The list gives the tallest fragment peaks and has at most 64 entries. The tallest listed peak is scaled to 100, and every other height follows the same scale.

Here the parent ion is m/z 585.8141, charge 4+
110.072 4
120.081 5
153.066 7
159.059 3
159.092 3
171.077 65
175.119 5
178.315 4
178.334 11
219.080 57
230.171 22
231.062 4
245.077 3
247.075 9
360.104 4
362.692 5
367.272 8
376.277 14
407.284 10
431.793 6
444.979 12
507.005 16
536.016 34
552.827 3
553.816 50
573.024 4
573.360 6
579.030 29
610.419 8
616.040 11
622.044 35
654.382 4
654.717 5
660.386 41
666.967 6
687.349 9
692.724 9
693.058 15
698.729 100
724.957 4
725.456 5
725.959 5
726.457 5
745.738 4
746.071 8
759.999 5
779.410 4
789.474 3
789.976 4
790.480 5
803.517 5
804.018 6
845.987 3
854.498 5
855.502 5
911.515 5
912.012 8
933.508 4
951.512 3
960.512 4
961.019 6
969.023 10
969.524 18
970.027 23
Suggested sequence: DMDDEESWIK[+229.1629]EK[+229.1629]K[+229.1629] (confidence 99%)
Modified residues: a TMT 6/10/11-plex tag on K10, a TMT 6/10/11-plex tag on K12 and a TMT 6/10/11-plex tag on K13
Chemical formula: C94[13C]12H169N20[15N]3O33S
Calculated monoisotopic mass: 2339.2287 Da
Mass error: -0.6 ppm
Intensity explained: 54%
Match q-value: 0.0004
Protein: Spectrin alpha chain, non-erythrocytic 1 (SPTAN1, Q13813)
Precursor neutral mass: 2339.227 Da
Assignments:
376.277,y1
367.272,y2(2+)
431.793,y3(2+)
610.419,y4(2+)
407.284,y4(3+)
666.967,y5(2+)
444.979,y5(3+)
759.999,y6(2+)
507.005,y6(3+)
803.517,y7(2+)
536.016,y7(3+)
579.030,y8(3+)
622.044,y9(3+)
660.386,y10(3+)
698.729,y11(3+)
247.075,b2
219.080,a2
231.062,int DD
245.077,int DE
360.104,int DDE
159.092,immonium W
230.171,cleaved tag
804.018,y7(2+) isotope

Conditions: Derived from Homo sapiens. Recorded for this sample: material: cultured cells. Digestion was done with trypsin. Instrument: Orbitrap Fusion Lumos; fragmentation: HCD.